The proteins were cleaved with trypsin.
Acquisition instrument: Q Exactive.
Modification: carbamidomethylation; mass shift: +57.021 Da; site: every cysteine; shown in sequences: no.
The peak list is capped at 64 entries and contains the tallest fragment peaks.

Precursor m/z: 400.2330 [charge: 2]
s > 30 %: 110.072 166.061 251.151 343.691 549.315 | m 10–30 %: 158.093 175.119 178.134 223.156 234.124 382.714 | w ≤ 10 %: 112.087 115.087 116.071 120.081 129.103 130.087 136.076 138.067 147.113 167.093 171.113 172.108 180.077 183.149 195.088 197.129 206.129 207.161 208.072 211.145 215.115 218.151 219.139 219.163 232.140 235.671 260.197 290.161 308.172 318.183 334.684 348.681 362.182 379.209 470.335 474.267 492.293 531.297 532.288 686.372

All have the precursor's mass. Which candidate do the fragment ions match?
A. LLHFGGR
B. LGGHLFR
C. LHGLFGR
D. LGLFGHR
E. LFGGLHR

C (LHGLFGR). In terms of matched b and y ions, the counts are 4 for A, 4 for B, 9 for C, 4 for D and 4 for E.

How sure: near certain
Fragment assignments:
imm H 110.072
imm R-NH3 112.087
imm F 120.081
y1-NH3 158.093
int(HG-CO) 167.093
int(GL) 171.113
y1 175.119
int(HG) 195.088
y2-NH3 215.115
a2 223.156
y2 232.140
b2 251.151
b3-H2O 290.161
b3 308.172
int(GLF) 318.183
y6^2+ 343.691
y3-NH3 362.182
y3 379.209
y4 492.293
y5-NH3 532.288
y5 549.315
y6 686.372